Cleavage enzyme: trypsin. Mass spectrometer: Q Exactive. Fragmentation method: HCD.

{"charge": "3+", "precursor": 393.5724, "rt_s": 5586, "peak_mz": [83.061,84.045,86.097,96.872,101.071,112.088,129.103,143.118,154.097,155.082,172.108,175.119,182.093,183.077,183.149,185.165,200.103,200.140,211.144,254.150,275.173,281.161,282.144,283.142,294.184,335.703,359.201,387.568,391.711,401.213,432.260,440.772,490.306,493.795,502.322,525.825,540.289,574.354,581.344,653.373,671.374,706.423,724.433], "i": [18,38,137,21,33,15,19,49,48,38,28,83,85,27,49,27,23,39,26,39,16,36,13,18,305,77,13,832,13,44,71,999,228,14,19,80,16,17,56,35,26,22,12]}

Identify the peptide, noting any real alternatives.
QAVPLLRPER, 99%

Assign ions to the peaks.
84.05 is E-18 immonium | 86.10 is L/I immonium | 101.07 is a1 | 112.09 is R-17 immonium | 172.11 is a2 | 175.12 is y1 | 182.09 is b2-18 | 183.08 is b2-17 | 183.15 is int PL-28 | 200.10 is b2 | 211.14 is int PL | 281.16 is b3-18 | 282.14 is b3-17 | 294.18 is y7^3 | 335.70 is y5^2 | 387.57 is parent-18^3 | 401.21 is y3 | 432.26 is y7-17^2 | 440.77 is y7^2 | 490.31 is y8^2 | 493.80 is b9-18^2 | 525.83 is y9^2 | 540.29 is y4-17 | 653.37 is y5-17 | 706.42 is int PLLRPE